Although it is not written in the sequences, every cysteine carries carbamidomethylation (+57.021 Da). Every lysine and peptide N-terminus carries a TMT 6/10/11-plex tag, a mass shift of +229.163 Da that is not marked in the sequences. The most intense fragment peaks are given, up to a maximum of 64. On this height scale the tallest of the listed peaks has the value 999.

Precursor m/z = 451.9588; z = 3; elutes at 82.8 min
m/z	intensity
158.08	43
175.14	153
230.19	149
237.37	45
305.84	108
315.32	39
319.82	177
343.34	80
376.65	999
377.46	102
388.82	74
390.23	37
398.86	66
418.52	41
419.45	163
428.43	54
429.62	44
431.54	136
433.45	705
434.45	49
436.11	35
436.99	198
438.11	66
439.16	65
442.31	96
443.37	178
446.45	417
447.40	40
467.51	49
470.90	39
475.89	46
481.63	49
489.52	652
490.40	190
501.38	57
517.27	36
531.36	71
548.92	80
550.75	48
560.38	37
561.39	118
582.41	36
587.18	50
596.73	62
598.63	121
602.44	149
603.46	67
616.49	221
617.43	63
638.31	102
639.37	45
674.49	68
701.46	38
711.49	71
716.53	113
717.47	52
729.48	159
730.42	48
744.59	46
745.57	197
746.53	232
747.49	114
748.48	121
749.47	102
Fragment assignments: b4 2+ at 319.82 | b5 2+ at 376.65 | b6 2+ at 433.45 | y2 at 489.52 | y2 isotope at 490.40 | b3 at 501.38 | y3 at 602.44 | y3 isotope at 603.46 | b4 at 638.31 | b4 isotope at 639.37 | y4 at 716.53 | y4 isotope at 717.47
Potential peptides:
- GLTHNLLK | fairly confident
Calculated mass: 1352.8546 Da
Mass error: +0.0 ppm
Backbone bonds with an ion: 4 of 7
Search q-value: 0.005
Source protein: Protein mono-ADP-ribosyltransferase PARP14 (PARP14, Q460N5)
Protein's organism: Homo sapiens

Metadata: Sample species: Homo sapiens. The proteins had been digested by trypsin. Measured on Orbitrap Fusion (CID). Low-resolution MS/MS; allow 0.5 m/z on fragment masses.